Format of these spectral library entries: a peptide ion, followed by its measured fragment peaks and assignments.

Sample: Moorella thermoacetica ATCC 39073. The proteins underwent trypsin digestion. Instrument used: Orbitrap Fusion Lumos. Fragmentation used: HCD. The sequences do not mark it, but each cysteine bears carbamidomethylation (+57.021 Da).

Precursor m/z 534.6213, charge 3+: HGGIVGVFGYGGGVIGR
110.072: 0.132 <imm. H>
120.081: 0.467 <imm. F>
136.076: 1.000 <imm. Y>
145.061: 0.100
147.113: 0.128
150.058: 0.102
159.092: 0.113
169.134: 0.126
172.072: 0.122 <internal GGG>
173.056: 0.143
173.129: 0.095
175.120: 0.103 <y1>
178.255: 0.150
183.077: 0.094
185.129: 0.114
190.082: 0.114
191.082: 0.231
193.097: 0.136 <internal GY-CO>
201.087: 0.249
201.123: 0.176
217.082: 0.101
221.094: 0.202 <internal GY>
232.141: 0.088 <y2>
248.160: 0.098
251.150: 0.114
252.110: 0.101 <b3>
296.161: 0.214
314.172: 0.302
322.154: 0.213
342.156: 0.096
345.224: 0.133 <y3>
350.149: 0.102
354.109: 0.125
365.191: 0.108 <b4>
371.135: 0.106
385.207: 0.107
397.257: 0.089
408.225: 0.352
433.156: 0.132
436.212: 0.128
459.672: 0.092
464.268: 0.090 <b5>
468.676: 0.580
501.313: 0.108 <y5>
511.300: 0.177
517.185: 0.088
519.314: 0.310
521.284: 0.325 <b6>
558.338: 0.305 <y6>
592.361: 0.137 <a7>
615.359: 0.995 <y7>
620.352: 0.643 <b7>
632.399: 0.499
642.340: 0.497
651.338: 0.087
731.462: 0.089
741.412: 0.237
778.420: 0.215 <y8>
779.434: 0.094
824.446: 0.334 <b9>
835.443: 0.428 <y9>
842.464: 0.310
971.496: 0.152
982.508: 0.119 <y10>
Probability: 0.99

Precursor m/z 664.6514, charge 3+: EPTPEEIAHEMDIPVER
110.072: 0.138 <imm. H>
120.081: 0.099
136.076: 0.269
143.118: 0.639
171.113: 0.476
175.119: 0.328 <y1>
178.251: 0.187
181.097: 0.124
185.129: 0.099
185.165: 0.135
187.108: 0.188
199.108: 0.169 <a2>
199.181: 0.285
209.090: 0.131 <b2-H2O>
215.103: 0.090
215.139: 0.110
227.103: 0.190 <b2>
229.119: 0.087
250.645: 0.115 <y4^2+>
251.103: 0.195
256.167: 0.097
300.155: 0.250 <a3>
328.150: 0.090 <b3>
356.146: 0.223 <internal PEE>
372.225: 0.183
375.167: 0.105
403.688: 0.119
500.284: 0.624 <y4>
526.721: 0.152
548.320: 0.828
549.600: 0.100
551.253: 0.088
555.604: 0.396 <y14^3+>
563.273: 0.280 <y9^2+>
598.794: 0.124 <y10^2+>
613.366: 0.429 <y5>
655.327: 0.158 <y11^2+>
710.846: 0.103 <y12-H2O^2+>
719.855: 0.250 <y12^2+>
721.366: 0.163
728.393: 0.206 <y6>
738.395: 0.420
740.344: 0.104
775.369: 0.133 <y13-H2O^2+>
784.375: 0.269 <y13^2+>
790.413: 0.095
832.902: 0.710 <y14^2+>
839.416: 0.101
859.436: 0.346 <y7>
883.427: 0.178 <y15^2+>
901.459: 0.284
958.480: 1.000
960.519: 0.128
988.477: 0.406 <y8>
999.445: 0.099
1029.516: 0.775
1030.567: 0.108
1052.439: 0.139
1101.619: 0.259
1114.556: 0.232
1125.541: 0.278 <y9>
1140.552: 0.097
1158.559: 0.733
1196.570: 0.234 <y10>
Probability: 0.99